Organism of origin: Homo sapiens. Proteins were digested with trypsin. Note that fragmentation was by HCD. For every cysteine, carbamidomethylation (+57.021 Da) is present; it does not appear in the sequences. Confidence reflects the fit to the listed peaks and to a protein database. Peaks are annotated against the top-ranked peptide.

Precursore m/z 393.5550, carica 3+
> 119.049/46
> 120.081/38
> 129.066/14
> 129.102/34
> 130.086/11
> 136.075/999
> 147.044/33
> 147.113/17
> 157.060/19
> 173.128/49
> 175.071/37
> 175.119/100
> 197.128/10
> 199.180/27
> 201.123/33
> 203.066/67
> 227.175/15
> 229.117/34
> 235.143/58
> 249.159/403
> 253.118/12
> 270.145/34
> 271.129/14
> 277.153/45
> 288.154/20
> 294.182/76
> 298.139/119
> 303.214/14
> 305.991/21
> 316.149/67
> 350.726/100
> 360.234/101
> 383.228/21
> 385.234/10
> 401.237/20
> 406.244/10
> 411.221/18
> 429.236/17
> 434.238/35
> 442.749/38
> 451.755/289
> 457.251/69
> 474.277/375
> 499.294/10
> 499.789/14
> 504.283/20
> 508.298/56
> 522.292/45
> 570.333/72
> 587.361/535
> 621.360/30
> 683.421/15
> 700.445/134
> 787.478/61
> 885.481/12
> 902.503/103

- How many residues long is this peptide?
  10 residues long.

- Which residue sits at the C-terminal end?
  Arginine (R)

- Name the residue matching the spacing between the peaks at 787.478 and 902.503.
  The gap amounts to 115.025; the matching residue is asparagine (N) with deamidation at residue mass 115.027.

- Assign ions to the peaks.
  175.12 (y1), 303.21 (y2), 360.23 (y3), 474.28 (y4), 587.36 (y5), 294.18 (y5²⁺), 700.45 (y6), 350.73 (y6²⁺), 787.48 (y7), 902.50 (y8), 451.76 (y8²⁺), 508.30 (y9²⁺), 277.15 (b2), 457.25 (y4-NH3), 570.33 (y5-NH3), 683.42 (y6-NH3), 385.23 (y7-H2O²⁺), 885.48 (y8-NH3), 442.75 (y8-H2O²⁺), 499.29 (y9-H2O²⁺), 499.79 (y9-NH3²⁺), 249.16 (a2), 173.13 (internal-SI-CO), 175.07 (internal-N(+0.98)S-CO), 199.18 (internal-IL-CO), 201.12 (internal-SI), 203.07 (internal-N(+0.98)S), 227.18 (internal-IL), 229.12 (internal-LN(+0.98)), 298.14 (internal-LN(+0.98)S-H2O), 316.15 (internal-LN(+0.98)S), 429.24 (internal-LN(+0.98)SI), 136.08 (Imm-Y)

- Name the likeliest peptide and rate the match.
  {"YLN(+0.98)SILNGKR": 0.99}

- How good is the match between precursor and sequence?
  Referenced to the computed m/z of 393.5558, the error is -2.0 ppm.

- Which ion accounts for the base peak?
  The ion Imm-Y accounts for m/z 136.075: the immonium ion of tyrosine.

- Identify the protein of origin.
  VIP peptides (VIP, P01282), residues 146 to 155.

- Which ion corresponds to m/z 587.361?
  The peak at m/z 587.361 is the ion y5, which here means the last 5 residues (LNGKR), charge 1+.